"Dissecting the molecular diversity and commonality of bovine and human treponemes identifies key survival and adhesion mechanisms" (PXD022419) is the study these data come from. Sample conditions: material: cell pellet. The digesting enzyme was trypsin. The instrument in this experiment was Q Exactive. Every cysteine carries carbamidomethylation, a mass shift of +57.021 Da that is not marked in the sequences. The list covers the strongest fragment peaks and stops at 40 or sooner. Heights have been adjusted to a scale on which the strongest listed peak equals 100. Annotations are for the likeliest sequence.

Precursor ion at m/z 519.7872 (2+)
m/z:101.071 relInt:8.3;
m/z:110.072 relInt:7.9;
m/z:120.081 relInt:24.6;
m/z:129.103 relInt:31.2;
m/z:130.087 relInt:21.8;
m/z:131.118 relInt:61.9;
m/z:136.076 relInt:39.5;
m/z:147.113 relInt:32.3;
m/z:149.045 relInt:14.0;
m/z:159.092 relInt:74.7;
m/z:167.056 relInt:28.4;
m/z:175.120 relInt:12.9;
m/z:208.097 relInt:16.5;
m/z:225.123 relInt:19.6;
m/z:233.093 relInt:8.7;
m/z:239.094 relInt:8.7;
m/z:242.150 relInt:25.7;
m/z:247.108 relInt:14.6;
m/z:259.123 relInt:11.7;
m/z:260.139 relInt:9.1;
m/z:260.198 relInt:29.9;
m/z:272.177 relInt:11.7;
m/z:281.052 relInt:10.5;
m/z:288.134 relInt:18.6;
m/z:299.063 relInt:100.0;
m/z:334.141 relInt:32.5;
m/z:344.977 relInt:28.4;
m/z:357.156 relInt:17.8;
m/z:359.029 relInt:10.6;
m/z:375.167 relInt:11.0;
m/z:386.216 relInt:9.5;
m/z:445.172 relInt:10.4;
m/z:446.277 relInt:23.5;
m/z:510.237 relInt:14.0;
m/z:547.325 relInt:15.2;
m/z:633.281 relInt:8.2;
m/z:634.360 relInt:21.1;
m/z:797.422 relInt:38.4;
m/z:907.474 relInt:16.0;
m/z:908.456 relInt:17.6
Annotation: 147.113 y1+, 260.198 y2+, 446.277 y3+, 547.325 y4+, 634.360 y5+, 797.422 y6+, 242.150 b2+, 129.103 y1-H2O+, 130.087 y1-NH3+, 907.474 y7-H2O+, 908.456 y7-NH3+, 225.123 b2-NH3+, 260.139 TW-CO internal, 288.134 TW internal, 357.156 STW-H2O internal, 375.167 STW internal, 101.071 immonium Q, 136.076 immonium Y, 159.092 immonium W
Suggested sequence: IQYSTWLK
Confidence: 99%
Alternatives: none
Mass error: +5.1 ppm; Matched intensity: 51%; Bonds covered: 6 of 7